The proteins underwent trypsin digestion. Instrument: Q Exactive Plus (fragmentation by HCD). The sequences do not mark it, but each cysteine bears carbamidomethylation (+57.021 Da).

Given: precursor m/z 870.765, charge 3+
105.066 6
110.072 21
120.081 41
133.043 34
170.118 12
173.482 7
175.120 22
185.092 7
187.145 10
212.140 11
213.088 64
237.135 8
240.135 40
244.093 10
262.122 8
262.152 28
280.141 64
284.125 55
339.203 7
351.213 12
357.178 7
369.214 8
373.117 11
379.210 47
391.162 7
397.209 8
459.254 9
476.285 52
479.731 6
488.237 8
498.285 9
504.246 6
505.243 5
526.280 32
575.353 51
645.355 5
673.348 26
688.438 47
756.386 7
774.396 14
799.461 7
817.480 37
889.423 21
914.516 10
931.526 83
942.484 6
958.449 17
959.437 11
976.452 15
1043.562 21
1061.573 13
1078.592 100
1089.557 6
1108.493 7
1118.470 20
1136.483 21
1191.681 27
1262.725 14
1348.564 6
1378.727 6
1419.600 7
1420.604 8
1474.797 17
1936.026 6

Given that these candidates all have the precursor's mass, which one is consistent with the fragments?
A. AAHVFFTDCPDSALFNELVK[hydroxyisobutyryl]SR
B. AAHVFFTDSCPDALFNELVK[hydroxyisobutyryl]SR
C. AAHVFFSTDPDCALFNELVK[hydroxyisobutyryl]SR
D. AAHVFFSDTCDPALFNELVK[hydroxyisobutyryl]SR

Option B. b and y ions matched to peaks: 18 for A, 21 for B, 17 for C and 19 for D.

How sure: strong
What each peak is: 110.072 (H immonium) | 120.081 (F immonium) | 133.043 (C(cam) immonium) | 175.120 (y1) | 185.092 (internal PD-CO) | 213.088 (internal PD) | 237.135 (internal HV) | 244.093 (internal NE) | 262.152 (y2) | 280.141 (b3) | 284.125 (internal PDA) | 351.213 (a4) | 357.178 (internal NEL) | 373.117 (internal CPD) | 379.210 (b4) | 391.162 (internal FNE) | 397.209 (internal PDAL) | 459.254 (y3-NH3) | 476.285 (y3) | 479.731 (b9-H2O++) | 498.285 (a5) | 504.246 (internal LFNE) | 526.280 (b5) | 575.353 (y4) | 645.355 (a6) | 673.348 (b6) | 688.438 (y5) | 756.386 (b7-H2O) | 774.396 (b7) | 817.480 (y6) | 889.423 (b8) | 931.526 (y7) | 958.449 (b9-H2O) | 976.452 (b9) | 1061.573 (y8-NH3) | 1078.592 (y8) | 1108.493 (a10) | 1118.470 (b10-H2O) | 1136.483 (b10) | 1191.681 (y9) | 1262.725 (y10) | 1348.564 (b12) | 1419.600 (b13) | 1420.604 (b13 iso1) | 1474.797 (y12)